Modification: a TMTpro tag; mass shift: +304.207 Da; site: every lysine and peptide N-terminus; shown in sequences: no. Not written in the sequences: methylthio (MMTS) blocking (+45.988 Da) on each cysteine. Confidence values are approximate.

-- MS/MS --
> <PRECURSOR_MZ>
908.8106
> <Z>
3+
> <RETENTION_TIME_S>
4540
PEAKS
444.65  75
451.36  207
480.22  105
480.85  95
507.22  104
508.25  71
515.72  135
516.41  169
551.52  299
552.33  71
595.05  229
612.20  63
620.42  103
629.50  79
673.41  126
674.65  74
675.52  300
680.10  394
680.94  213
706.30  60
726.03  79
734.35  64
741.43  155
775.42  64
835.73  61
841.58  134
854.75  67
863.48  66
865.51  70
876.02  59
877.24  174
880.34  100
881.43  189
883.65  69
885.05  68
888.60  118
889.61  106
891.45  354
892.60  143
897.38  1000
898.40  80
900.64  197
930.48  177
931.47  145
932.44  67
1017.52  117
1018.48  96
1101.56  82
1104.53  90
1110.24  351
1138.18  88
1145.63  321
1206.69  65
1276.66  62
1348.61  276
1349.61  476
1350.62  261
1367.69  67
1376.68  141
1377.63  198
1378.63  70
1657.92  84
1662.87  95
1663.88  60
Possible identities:
1. INENIAAASSTPFSSPVNLSTSGR [0.90]
PTMs: only the fixed ones; Monoisotopic mass: 2723.4051 Da; Explained intensity: 21%; Species: Homo sapiens; Precursor neutral mass: 2723.410 Da
Interpreted peaks: y_5 (507.22), b_8++ (551.52), b_9++ (595.05), y_6 (620.42), y_7 (734.35), b_4 (775.42), b_14++ (854.75), y_18++ (883.65), b_5 (888.60), y_9 (930.48), y_10 (1017.52), y_10 isotope (1018.48), b_8 (1101.56), y_11 (1104.53), y_13 (1348.61), b_11 (1376.68)

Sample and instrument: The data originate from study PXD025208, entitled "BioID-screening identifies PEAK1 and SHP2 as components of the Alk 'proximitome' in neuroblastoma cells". Source species: Homo sapiens. Streptavidin pull-down of biotinylated proteins, on-bead LysC/trypsin digestion, TMTpro 16-plex labelling, high-pH reversed-phase fractionation into 5 fractions; nanoLC C18 on Orbitrap Fusion Lumos, SPS-MS3 reporter quantitation. Experimental condition: strain: neuroblastoma cell line expressing inducible ALK-BirA*; material: cells; extract: streptavidin pull-down of biotinylated proteins. Digestion: trypsin. Instrument used: Orbitrap Fusion Lumos. Fragmentation used: CID. Fragment masses are of low resolution, good to about 0.5 m/z.